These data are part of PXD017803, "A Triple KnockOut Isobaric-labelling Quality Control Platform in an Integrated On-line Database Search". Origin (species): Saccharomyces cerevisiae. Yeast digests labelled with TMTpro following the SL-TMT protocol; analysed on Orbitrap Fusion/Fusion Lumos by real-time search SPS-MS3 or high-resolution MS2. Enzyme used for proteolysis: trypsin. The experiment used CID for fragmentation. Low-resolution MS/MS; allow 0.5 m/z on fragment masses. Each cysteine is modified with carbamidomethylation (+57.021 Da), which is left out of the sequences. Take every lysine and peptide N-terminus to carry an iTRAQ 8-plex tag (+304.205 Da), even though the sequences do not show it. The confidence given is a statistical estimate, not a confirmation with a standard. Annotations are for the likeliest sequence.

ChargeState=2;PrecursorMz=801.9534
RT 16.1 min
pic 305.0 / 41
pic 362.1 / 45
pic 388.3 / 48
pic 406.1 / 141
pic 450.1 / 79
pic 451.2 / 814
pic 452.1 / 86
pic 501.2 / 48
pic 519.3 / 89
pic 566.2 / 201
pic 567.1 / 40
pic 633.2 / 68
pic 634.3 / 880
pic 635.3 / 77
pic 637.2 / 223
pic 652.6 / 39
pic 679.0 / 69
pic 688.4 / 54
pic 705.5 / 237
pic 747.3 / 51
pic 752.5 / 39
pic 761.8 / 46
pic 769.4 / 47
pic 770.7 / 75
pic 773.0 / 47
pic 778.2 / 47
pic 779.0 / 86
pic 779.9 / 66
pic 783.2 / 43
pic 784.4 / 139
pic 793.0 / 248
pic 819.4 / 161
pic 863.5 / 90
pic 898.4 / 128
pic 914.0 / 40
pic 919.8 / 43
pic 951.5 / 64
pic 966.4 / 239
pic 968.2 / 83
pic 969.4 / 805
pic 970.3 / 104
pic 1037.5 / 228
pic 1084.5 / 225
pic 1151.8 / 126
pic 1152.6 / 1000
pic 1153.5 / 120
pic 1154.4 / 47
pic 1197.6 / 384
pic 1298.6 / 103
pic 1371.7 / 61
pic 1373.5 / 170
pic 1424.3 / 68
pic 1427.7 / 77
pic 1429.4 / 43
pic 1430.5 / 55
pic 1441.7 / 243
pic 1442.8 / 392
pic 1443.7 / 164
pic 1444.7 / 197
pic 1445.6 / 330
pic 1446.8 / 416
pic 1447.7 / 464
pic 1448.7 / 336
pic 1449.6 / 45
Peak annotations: 451.2 y1 +K, 566.2 y2 +D, 637.2 y3 +A, 784.4 y4 +F, 898.4 y5 +N, 969.4 y6 +A, 1084.5 y7 +D, 1197.6 y8 +I, 406.1 b1 +T, 519.3 b2 +I, 634.3 b3 +D, 705.5 b4 +A, 819.4 b5 +N, 966.4 b6 +F, 1037.5 b7 +A, 1152.6 b8 +D, 951.5 y6-H2O, 501.2 b2-H2O, 793.0 p-H2O(2+), 452.1 y1+i, 567.1 y2+i, 635.3 b3+i, 970.3 y6+i, 1153.5 b8+i
Putative peptide: TIDANFADK
Confidence in the match: almost certain
Could also be: -
Calculated mass: 1601.8874 Da
Precursor mass error: +3.0 ppm
Intensity explained: 59%
Cleavages seen: 8 of 8
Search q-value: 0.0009
Peptide ends: one end was not made by the enzyme
Order not shown by the fragments: none